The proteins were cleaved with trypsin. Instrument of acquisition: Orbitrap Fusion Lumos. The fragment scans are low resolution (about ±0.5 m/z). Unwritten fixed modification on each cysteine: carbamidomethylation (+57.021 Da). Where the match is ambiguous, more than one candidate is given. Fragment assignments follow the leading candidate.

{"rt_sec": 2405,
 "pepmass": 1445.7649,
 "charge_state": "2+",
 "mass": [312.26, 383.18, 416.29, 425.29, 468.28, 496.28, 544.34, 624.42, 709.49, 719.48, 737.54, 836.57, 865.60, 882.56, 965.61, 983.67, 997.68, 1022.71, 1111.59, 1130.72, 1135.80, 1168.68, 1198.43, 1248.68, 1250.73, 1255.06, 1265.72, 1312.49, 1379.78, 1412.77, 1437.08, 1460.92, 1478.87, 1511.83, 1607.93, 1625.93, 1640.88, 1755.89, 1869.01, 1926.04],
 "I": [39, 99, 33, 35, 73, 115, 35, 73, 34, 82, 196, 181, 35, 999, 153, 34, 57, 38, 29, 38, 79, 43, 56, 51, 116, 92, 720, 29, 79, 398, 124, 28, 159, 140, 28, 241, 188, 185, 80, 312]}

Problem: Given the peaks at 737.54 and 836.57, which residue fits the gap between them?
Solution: The observed gap, 99.03, agrees with the residue mass of valine (V), 99.07.

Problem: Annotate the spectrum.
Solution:
416.29,y4
544.34,y5
882.56,y8
997.68,y9
1111.59,y10
1168.68,y11
1265.72,y12
1412.77,y13
1511.83,y14
1640.88,y15
1755.89,y16
1869.01,y17
1926.04,y18
1198.43,y22 2+
1255.06,y23 2+
1312.49,y24 2+
383.18,b4
496.28,b5
624.42,b6
737.54,b7
836.57,b8
965.61,b9
1022.71,b10
1135.80,b11
1250.73,b12
1379.78,b13
1478.87,b14
1625.93,b15
865.60,y8-NH3
1248.68,y12-NH3
719.48,b7-H2O
1460.92,b14-H2O
1607.93,b15-H2O
468.28,a5
709.49,a7
1437.08,precursor-H2O 2+

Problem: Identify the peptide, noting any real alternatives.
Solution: APVDIKLVEGLDEVFPGNDPQLQGALR - 99%

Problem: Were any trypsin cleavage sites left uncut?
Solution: 1 missed, following K6.

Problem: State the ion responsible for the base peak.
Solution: The ion y8 gives the peak at m/z 882.56; it corresponds to the last 8 residues (PQLQGALR), charge 1+.

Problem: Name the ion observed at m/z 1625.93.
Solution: The ion at m/z 1625.93 is b15, corresponding to the first 15 residues (APVDIKLVEGLDEVF), charge 1+.

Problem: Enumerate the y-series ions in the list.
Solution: y4, y5, y8, y9, y10, y11, y12, y13, y14, y15, y16, y17, y18, y22, y23 and y24.